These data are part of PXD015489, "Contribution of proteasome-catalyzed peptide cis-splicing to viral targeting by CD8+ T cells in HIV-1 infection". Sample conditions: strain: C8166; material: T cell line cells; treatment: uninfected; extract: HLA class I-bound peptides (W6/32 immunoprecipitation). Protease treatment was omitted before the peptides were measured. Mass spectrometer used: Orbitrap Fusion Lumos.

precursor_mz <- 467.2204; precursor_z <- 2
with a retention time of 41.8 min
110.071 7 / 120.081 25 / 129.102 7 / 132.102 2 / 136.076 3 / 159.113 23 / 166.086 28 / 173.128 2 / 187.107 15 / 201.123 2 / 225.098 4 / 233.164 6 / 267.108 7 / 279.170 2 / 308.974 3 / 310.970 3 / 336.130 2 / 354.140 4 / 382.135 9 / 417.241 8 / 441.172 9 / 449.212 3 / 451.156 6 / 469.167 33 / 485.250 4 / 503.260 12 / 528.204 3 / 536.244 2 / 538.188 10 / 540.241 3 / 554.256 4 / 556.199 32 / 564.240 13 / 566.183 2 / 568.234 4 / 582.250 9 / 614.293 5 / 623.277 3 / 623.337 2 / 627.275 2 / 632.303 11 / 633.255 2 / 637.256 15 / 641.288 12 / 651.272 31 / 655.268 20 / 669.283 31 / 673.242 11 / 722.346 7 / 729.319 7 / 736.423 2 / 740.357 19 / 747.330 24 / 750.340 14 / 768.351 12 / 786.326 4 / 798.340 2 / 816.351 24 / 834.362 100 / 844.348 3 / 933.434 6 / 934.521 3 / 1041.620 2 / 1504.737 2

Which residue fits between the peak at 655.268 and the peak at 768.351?
The peaks are 113.083 apart, matching leucine or isoleucine (L/I) with residue mass 113.084.

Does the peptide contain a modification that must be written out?
No modification to report.

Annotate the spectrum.
166.086 (y1), 279.170 (y2), 503.260 (y4), 632.303 (y5), 747.330 (y6), 834.362 (y7), 187.107 (b2), 568.234 (b5), 655.268 (b6), 768.351 (b7), 485.250 (y4-H2O), 614.293 (y5-H2O), 729.319 (y6-H2O), 816.351 (y7-H2O), 637.256 (b6-H2O), 750.340 (b7-H2O), 159.113 (a2), 540.241 (a5), 627.275 (a6), 740.357 (a7), 933.434 (parent), 173.128 (int SL-CO), 201.123 (int SL), 225.098 (int HS), 267.108 (int EH), 336.130 (int EHS-H2O), 354.140 (int EHS), 382.135 (int DEH), 469.167 (int SDEH), 110.071 (imm(H)), 120.081 (imm(F))

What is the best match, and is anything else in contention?
VSDEHSLF 99%